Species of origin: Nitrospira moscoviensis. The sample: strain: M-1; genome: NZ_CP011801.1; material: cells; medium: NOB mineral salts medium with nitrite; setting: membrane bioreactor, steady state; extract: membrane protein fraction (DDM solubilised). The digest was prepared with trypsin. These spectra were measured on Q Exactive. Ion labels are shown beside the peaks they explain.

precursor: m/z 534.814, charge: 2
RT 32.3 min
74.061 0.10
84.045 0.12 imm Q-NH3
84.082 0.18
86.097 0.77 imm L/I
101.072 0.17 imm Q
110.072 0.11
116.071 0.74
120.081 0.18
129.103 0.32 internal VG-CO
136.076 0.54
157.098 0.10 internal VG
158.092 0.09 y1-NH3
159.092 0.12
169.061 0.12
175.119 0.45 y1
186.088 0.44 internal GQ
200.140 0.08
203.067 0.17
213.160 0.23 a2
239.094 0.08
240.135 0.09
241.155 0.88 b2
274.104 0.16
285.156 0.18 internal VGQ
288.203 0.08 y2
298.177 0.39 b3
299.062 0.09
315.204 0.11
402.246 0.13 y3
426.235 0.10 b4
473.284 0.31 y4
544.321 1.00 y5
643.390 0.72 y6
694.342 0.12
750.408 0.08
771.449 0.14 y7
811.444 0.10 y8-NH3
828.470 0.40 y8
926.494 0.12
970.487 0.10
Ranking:
#1 [Formyl]-LVGQVAANLR	probable, 85%
PTMs: formylation on the N-terminus
Formula: C46H81N15O14
Intensity explained: 68%
Bond coverage: 8 of 9
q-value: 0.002
Residues the ladder does not order: L1-V2